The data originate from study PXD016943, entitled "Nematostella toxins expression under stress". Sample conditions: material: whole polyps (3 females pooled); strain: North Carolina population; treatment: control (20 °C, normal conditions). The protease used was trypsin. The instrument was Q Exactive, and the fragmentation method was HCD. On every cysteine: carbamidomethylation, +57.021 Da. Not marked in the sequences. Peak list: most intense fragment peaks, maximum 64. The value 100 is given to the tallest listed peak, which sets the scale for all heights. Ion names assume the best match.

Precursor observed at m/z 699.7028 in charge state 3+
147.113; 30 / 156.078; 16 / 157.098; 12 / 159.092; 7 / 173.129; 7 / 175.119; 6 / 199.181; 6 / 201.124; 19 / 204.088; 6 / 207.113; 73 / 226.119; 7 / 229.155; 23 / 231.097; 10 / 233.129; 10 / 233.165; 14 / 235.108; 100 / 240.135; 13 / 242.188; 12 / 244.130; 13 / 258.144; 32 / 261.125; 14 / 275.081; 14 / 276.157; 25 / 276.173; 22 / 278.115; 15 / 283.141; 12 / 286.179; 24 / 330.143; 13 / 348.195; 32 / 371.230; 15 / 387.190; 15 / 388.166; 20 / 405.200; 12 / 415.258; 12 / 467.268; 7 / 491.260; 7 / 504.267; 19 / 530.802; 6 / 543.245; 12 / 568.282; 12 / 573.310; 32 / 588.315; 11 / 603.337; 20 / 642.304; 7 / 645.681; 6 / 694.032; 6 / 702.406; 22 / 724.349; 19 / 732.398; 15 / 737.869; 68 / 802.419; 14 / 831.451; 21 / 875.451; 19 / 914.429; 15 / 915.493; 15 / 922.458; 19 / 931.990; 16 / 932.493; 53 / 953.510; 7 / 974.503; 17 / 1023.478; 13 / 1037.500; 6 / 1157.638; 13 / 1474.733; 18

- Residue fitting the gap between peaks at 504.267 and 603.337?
  The separation is 99.070, consistent with valine (V) at residue mass 99.068.

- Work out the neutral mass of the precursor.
  2096.087 Da, from (m/z − 1.00728) × 3.

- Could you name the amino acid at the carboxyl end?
  Lysine (K)

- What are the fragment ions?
  147.113: y1, 207.113: a2, 231.097: internal TE, 235.108: b2, 244.130: internal DK, 258.144: y2-H2O, 276.157: y2, 276.173: internal FK, 348.195: b3, 387.190: y3-H2O, 388.166: y3-NH3, 405.200: y3, 504.267: y4, 530.802: y9^2+, 543.245: internal PSDDK, 588.315: y10^2+, 603.337: y5, 694.032: parent-NH3^3+, 702.406: y6, 737.869: y13^2+, 831.451: y7, 875.451: y15^2+, 922.458: b8, 931.990: y16^2+, 932.493: y8, 1037.500: b9, 1474.733: y13

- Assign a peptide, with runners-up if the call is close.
  YAIFKPSDDKTEVVVEEK
ID confidence: confident

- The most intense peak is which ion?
  Identity of m/z 235.108: b2 - the first 2 residues (YA), charge 1+.

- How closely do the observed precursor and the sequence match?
  Since the calculated m/z is 699.6965, the error works out to +9.0 ppm.